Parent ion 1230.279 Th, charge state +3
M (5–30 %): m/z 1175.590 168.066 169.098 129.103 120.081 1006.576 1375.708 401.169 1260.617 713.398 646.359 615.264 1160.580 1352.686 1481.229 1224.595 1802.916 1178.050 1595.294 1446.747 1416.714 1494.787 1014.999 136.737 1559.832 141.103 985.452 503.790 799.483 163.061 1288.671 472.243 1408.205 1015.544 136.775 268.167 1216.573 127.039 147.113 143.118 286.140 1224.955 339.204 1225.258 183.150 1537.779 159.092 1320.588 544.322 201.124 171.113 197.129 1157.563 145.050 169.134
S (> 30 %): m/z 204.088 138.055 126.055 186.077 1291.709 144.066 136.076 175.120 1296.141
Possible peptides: {"LGDDVDLEQIAAESHGHVGADLASLC[Carbamidomethyl]SEAALQQIR": "firm, 99%"}
Modified residues: carbamidomethylation on C26 | Molecular formula: C154H250N46O57S | Calculated mass: 3687.7799 Da | Share of listed intensity explained: 33% | Backbone bonds with an ion: 20 of 34 | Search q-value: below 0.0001 | Source protein: vesicle-fusing ATPase (ter94, Q2V0H5) | Location: 388-422
Labelled peaks: a2+ at 143.12; b2+ at 171.11; y1+ at 175.12; b3+ at 286.14; b4+ at 401.17; y4+ at 544.32; b6+ at 615.26; y7+ at 799.48; b9+ at 985.45; b23++ at 1157.56; y22++ at 1160.58; y10+ at 1175.59; p-NH3+++ at 1224.60; y24++ at 1260.62; y11+ at 1288.67; y25++ at 1296.14; y26++ at 1352.69; y12+ at 1375.71; y27-NH3++ at 1408.21; y27++ at 1416.71; y13+ at 1446.75; y28++ at 1481.23; y29++ at 1537.78; y14+ at 1559.83; y30++ at 1595.29; y17+ at 1802.92

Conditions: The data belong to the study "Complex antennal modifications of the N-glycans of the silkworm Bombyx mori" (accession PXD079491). Organism(s): Bombyx mori. Experimental condition: extract: HILIC glycopeptide enrichment, trypsin in-solution digest. The protease here was trypsin. Peptides were fragmented with HCD and the spectra were recorded on Q Exactive HF.